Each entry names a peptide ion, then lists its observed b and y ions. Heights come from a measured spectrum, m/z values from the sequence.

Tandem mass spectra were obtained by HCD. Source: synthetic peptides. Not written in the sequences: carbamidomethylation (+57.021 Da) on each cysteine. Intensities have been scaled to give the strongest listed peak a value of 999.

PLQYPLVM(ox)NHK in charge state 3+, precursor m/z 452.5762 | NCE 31
147.1128 <90> [y1]
211.1441 <220> [b2]
273.1287 <10> [y4²⁺]
284.1717 <390> [y2]
322.6629 <90> [y5²⁺]
339.2027 <659> [b3]
379.2049 <10> [y6²⁺]
398.2146 <140> [y3]
427.7313 <350> [y7²⁺]
502.2660 <999> [b4]
509.2629 <100> [y8²⁺]
545.2501 <589> [y4]
599.3188 <200> [b5]
644.3185 <559> [y5]
712.4028 <160> [b6]
757.4025 <180> [y6]
854.4553 <390> [y7]
1017.5186 <70> [y8]

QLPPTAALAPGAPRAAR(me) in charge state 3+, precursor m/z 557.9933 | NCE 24
242.1499 <114> [b2]
440.7592 <29> [y9²⁺]
497.3012 <57> [y10²⁺]
532.8198 <114> [y11²⁺]
568.3384 <86> [y12²⁺]
618.8622 <29> [y13²⁺]
667.3886 <228> [y14²⁺]
715.9150 <999> [y15²⁺]

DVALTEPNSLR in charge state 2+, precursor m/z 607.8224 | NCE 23
175.1190 <120> [y1]
215.1026 <380> [b2]
286.1397 <929> [b3]
375.2350 <40> [y3]
399.2238 <380> [b4]
408.7141 <40> [y7²⁺]
465.2562 <80> [y8²⁺]
500.2715 <200> [b5]
500.7747 <150> [y9²⁺]
586.3307 <589> [y5]
629.3141 <140> [b6]
715.3734 <350> [y6]
816.4210 <999> [y7]
929.5051 <300> [y8]
1000.5422 <270> [y9]